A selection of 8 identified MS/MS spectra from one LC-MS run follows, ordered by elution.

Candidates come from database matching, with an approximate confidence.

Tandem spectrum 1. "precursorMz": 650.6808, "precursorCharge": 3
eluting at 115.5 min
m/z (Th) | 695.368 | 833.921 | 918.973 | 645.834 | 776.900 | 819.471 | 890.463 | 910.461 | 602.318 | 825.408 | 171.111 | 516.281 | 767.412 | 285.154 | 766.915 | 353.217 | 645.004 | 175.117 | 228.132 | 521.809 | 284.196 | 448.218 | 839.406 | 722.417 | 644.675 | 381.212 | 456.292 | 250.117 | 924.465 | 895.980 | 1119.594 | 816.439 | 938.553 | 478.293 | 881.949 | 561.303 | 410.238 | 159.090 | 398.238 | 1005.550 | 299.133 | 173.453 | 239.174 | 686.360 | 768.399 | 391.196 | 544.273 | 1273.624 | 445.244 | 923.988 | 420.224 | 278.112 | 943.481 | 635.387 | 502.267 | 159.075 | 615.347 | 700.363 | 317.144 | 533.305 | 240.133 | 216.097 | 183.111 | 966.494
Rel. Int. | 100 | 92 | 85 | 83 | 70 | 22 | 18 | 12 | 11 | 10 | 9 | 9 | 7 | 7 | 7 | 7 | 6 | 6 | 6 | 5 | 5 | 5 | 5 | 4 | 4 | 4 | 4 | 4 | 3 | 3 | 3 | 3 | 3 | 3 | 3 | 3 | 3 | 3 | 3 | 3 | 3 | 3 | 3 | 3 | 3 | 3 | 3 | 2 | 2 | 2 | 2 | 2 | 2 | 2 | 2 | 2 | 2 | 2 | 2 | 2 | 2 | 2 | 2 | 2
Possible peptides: {"IGLNYVSC[+58.0055]SPFRVPIAR": "90%"}
Marked peaks: 171.111 [b2] | 175.117 [y1] | 228.132 [internal LN] | 250.117 [internal NY-CO] | 278.112 [internal NY] | 284.196 [b3] | 285.154 [internal GLN] | 381.212 [b4-NH3] | 391.196 [internal LNY] | 398.238 [b4] | 448.218 [internal GLNY] | 456.292 [y4] | 478.293 [y8++] | 521.809 [y9++] | 533.305 [a5] | 544.273 [b5-NH3] | 561.303 [b5] | 602.318 [y10++] | 644.675 [p-H2O+++] | 645.004 [p-NH3+++] | 645.834 [y11++] | 686.360 [y12-H2O++] | 695.368 [y12++] | 776.900 [y13++] | 825.408 [y14-NH3++] | 833.921 [y14++] | 881.949 [y15-NH3++] | 890.463 [y15++] | 910.461 [y16-NH3++] | 918.973 [y16++] | 938.553 [y8-NH3] | 1273.624 [y11-NH3]
Probably mixed in: TGGTVGIDKNWPSSFLLR, 3+, precursor 650.01. Ions: 159.075 [b2] | 216.097 [b3] | 317.144 [b4] | 635.387 [y5] | 722.417 [y6] | 819.471 [y7] | 943.481 [b10] | 1005.550 [y8] | 1119.594 [y9]

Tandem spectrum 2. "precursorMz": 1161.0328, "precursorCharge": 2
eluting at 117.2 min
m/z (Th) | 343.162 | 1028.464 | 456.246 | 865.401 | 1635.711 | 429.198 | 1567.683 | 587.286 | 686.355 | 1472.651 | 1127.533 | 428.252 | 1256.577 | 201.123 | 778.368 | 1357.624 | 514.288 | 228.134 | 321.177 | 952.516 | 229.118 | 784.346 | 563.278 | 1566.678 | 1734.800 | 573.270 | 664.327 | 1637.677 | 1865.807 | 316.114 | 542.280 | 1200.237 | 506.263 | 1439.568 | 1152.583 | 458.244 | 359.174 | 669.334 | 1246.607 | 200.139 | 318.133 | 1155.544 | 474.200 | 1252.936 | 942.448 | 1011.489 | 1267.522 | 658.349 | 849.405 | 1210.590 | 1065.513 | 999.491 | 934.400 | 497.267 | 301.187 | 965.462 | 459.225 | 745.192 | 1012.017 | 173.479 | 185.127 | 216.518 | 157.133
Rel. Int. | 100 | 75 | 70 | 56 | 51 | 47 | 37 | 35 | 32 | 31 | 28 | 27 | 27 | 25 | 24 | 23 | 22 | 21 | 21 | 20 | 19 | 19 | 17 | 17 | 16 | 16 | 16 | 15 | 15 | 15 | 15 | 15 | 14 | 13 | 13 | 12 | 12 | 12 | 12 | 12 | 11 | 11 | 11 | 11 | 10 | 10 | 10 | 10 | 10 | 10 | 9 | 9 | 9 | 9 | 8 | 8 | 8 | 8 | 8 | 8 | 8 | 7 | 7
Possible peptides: {"DINIMVYDTEVYSNTGGQSSK": "99%"}
Marked peaks: 200.139 [internal IN-CO] | 201.123 [a2] | 228.134 [internal IN] | 229.118 [b2] | 321.177 [y3] | 343.162 [b3] | 359.174 [internal NIM] | 428.252 [a4] | 456.246 [b4] | 458.244 [internal NIMV] | 563.278 [y6] | 587.286 [b5] | 664.327 [y7] | 669.334 [b6-NH3] | 686.355 [b6] | 778.368 [y8] | 865.401 [y9] | 1028.464 [y10] | 1127.533 [y11] | 1256.577 [y12] | 1357.624 [y13] | 1472.651 [y14] | 1635.711 [y15] | 1865.807 [y17]

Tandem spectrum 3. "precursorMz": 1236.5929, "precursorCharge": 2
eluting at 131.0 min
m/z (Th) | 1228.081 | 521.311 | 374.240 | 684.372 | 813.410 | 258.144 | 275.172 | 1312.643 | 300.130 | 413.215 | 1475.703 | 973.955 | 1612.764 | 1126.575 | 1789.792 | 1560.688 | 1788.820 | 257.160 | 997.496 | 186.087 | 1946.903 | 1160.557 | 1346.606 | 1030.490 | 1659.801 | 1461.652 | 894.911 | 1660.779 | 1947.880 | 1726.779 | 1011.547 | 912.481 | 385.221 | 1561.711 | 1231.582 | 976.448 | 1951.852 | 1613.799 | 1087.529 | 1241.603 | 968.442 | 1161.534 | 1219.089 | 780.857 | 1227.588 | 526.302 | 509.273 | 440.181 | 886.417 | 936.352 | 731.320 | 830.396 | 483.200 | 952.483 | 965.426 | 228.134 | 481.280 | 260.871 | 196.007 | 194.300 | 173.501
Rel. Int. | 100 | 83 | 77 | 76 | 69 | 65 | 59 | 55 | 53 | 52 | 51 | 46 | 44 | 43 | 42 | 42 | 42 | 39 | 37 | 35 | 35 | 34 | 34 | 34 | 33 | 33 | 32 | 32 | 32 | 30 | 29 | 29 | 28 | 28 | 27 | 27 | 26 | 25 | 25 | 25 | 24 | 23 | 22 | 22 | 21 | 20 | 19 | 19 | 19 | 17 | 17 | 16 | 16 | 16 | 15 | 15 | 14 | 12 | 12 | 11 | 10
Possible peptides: {"GQNILGYNHYADDVVEYFVQK": "99%"}
Marked peaks: 186.087 [b2] | 228.134 [internal NI] | 257.160 [y2-H2O] | 258.144 [y2-NH3] | 275.172 [y2] | 300.130 [b3] | 374.240 [y3] | 385.221 [a4] | 413.215 [b4] | 440.181 [internal EYF] | 509.273 [b5-NH3] | 521.311 [y4] | 526.302 [b5] | 684.372 [y5] | 731.320 [b13++] | 780.857 [b14++] | 813.410 [y6] | 830.396 [b15++] | 894.911 [b16++] | 912.481 [y7] | 965.426 [y16-NH3++] | 973.955 [y16++] | 976.448 [b17++] | 997.496 [b9] | 1011.547 [y8] | 1030.490 [y17++] | 1126.575 [y9] | 1160.557 [b10] | 1227.588 [p-H2O++] | 1228.081 [p-NH3++] | 1231.582 [b11] | 1241.603 [y10] | 1312.643 [y11] | 1346.606 [b12] | 1461.652 [b13] | 1475.703 [y12] | 1560.688 [b14] | 1612.764 [y13] | 1659.801 [b15] | 1726.779 [y14] | 1788.820 [b16] | 1946.903 [y16] | 1951.852 [b17]

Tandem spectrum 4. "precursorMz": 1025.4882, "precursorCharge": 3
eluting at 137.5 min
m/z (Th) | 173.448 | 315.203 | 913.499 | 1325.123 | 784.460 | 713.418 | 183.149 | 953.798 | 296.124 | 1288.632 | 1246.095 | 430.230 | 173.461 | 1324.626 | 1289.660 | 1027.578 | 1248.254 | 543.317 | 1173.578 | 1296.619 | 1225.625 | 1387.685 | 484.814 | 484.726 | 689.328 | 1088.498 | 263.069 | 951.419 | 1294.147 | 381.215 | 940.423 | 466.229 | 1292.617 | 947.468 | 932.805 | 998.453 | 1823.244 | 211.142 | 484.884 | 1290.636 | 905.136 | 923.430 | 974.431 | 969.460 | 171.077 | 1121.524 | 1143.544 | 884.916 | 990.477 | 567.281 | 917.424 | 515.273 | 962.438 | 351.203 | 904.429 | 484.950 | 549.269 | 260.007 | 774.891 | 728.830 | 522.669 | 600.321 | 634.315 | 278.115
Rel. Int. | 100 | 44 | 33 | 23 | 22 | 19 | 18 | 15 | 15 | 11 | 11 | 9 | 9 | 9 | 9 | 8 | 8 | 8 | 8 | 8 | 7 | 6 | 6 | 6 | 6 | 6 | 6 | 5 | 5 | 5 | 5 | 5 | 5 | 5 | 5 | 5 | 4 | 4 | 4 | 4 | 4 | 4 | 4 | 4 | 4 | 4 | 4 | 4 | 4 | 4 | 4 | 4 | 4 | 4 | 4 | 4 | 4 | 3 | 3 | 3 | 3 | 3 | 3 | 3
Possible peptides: {"ESPIGTGFDAYKEEYVDM[+15.9949]IEAGILDPAK": "90%"}
Marked peaks: 296.124 [b3-H2O] | 315.203 [y3] | 430.230 [y4] | 466.229 [b5-H2O] | 543.317 [y5] | 567.281 [b6-H2O] | 689.328 [b13-H2O++] | 713.418 [y7] | 784.460 [y8] | 884.916 [b16-H2O++] | 913.499 [y9] | 951.419 [b17++] | 1143.544 [y20++] | 1288.632 [y12] | 1324.626 [y24++] | 1325.123 [y24++ iso1]

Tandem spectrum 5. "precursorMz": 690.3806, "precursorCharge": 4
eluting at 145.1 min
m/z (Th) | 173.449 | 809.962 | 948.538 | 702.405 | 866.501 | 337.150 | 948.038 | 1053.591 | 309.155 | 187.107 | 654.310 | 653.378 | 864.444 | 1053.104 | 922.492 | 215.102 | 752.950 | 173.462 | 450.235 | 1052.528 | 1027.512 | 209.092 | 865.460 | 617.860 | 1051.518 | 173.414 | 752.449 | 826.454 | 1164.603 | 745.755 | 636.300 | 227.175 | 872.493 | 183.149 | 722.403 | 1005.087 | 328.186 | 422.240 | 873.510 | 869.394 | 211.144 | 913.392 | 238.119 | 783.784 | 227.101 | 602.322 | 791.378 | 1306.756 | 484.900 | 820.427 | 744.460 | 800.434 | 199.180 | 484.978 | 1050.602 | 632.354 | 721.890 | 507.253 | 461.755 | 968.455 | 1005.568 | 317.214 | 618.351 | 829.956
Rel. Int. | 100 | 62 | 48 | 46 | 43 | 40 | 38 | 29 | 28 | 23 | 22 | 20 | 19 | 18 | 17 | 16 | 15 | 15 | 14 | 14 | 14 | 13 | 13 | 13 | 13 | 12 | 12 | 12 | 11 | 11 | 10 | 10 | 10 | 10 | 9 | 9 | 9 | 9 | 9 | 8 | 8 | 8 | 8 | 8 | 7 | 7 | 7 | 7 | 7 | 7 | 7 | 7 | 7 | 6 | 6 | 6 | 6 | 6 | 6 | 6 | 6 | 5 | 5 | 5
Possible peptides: {"EPGALGEPLYLDVVAALKGTKFDQVK": "90%"}
Marked peaks: 183.149 [internal PL-CO] | 187.107 [internal DV-CO] | 209.092 [b2-H2O] | 211.144 [internal PL] | 215.102 [internal DV] | 227.101 [b2] | 328.186 [internal LDV] | 337.150 [b4-H2O] | 450.235 [b5-H2O] | 461.755 [y8++] | 507.253 [b6-H2O] | 602.322 [internal PLYLD] | 617.860 [y11++] | 632.354 [y17+++] | 636.300 [b7-H2O] | 653.378 [y12++] | 654.310 [b7] | 702.405 [y19+++] | 752.449 [y14++] | 752.950 [y14++ iso1] | 809.962 [y15++] | 864.444 [b9] | 866.501 [y16++] | 922.492 [y8] | 948.038 [y17++] | 948.538 [y17++ iso1] | 1027.512 [b10] | 1050.602 [y9] | 1053.104 [y19++] | 1053.591 [b21-NH3++]

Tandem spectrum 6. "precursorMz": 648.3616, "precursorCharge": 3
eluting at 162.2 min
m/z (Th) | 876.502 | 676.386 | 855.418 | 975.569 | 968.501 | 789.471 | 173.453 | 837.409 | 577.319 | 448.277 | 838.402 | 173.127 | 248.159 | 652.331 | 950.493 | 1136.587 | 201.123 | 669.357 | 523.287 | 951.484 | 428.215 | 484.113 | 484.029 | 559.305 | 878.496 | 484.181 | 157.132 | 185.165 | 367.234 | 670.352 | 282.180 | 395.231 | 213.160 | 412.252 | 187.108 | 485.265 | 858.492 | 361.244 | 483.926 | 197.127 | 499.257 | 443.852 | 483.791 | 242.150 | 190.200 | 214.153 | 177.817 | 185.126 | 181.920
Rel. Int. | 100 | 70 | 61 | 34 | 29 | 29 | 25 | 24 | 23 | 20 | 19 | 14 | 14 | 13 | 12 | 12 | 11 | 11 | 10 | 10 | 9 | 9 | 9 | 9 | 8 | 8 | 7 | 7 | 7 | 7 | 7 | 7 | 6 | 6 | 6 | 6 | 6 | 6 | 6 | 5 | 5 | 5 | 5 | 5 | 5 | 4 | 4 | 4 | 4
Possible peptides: {"QIGLQEADIVSIVESITK": "99%"}
Marked peaks: 173.127 [internal SI-CO] | 185.165 [internal IV-CO] | 187.108 [internal VS] | 201.123 [internal SI] | 213.160 [internal IV] | 214.153 [a2] | 242.150 [b2] | 248.159 [y2] | 361.244 [y3] | 395.231 [b4-NH3] | 412.252 [b4] | 428.215 [internal GLQE] | 448.277 [y4] | 523.287 [b5-NH3] | 559.305 [y5-H2O] | 577.319 [y5] | 652.331 [b6-NH3] | 669.357 [b6] | 676.386 [y6] | 789.471 [y7] | 837.409 [b8-H2O] | 838.402 [b8-NH3] | 855.418 [b8] | 858.492 [y8-H2O] | 876.502 [y8] | 950.493 [b9-H2O] | 951.484 [b9-NH3] | 968.501 [b9] | 975.569 [y9] | 1136.587 [b11-H2O]

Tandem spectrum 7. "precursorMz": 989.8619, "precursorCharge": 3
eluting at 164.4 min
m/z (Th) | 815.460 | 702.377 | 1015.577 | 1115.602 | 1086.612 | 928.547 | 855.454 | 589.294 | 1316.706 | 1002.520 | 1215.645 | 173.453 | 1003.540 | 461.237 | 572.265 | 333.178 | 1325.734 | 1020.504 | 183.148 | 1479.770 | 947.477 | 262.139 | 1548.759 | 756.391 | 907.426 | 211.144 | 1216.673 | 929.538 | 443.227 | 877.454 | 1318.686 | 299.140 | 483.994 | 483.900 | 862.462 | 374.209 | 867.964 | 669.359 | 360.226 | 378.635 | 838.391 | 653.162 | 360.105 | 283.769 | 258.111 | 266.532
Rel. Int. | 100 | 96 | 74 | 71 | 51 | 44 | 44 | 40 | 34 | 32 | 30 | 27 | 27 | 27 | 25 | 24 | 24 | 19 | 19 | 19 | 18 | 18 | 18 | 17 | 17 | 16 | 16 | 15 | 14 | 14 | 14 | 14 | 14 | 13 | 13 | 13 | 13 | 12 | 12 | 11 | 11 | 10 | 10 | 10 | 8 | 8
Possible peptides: {"AKDAGAELVFLPIYYTEASLILQQADK": "99%"}
Marked peaks: 183.148 [internal LP-CO] | 211.144 [internal LP] | 262.139 [y2] | 333.178 [y3] | 360.226 [internal LVF] | 374.209 [internal PIY] | 443.227 [b5] | 461.237 [y4] | 572.265 [y5-NH3] | 589.294 [y5] | 702.377 [y6] | 756.391 [b8] | 815.460 [y7] | 855.454 [b9] | 867.964 [b16-H2O++] | 928.547 [y8] | 1002.520 [b10] | 1015.577 [y9] | 1020.504 [b19++] | 1086.612 [y10] | 1115.602 [b11] | 1215.645 [y11] | 1316.706 [y12] | 1318.686 [y24-NH3++] | 1325.734 [b13] | 1479.770 [y13]

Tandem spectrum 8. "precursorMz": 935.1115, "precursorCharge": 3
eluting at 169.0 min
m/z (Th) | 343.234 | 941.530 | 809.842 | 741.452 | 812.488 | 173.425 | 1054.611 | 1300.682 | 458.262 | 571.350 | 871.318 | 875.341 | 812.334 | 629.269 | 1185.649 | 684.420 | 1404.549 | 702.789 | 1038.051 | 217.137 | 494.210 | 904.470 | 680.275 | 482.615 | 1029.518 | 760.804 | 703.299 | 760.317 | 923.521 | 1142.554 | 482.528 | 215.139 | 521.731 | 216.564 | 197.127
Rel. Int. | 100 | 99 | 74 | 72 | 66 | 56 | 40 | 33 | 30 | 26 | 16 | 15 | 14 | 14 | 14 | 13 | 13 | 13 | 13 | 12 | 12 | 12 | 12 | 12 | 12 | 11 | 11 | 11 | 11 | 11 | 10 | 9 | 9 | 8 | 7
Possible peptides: {"VGC[+58.0055]GFDAYKEEFVDMIEAGILDPVK": "90%"}
Marked peaks: 197.127 [internal PV] | 343.234 [y3] | 458.262 [y4] | 571.350 [y5] | 629.269 [b11++] | 684.420 [y6] | 702.789 [b12++] | 741.452 [y7] | 809.842 [b14++] | 812.488 [y8] | 871.318 [b8] | 923.521 [y9-H2O] | 941.530 [y9] | 1054.611 [y10] | 1185.649 [y11] | 1300.682 [y12]

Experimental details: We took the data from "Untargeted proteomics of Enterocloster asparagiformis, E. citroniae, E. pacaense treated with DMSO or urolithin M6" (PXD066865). Sample conditions: material: cell lysate; treatment: vehicle (DMSO); time: 4 h. The peptides come from proteins digested with trypsin. Measurements were performed with Orbitrap Fusion as the instrument.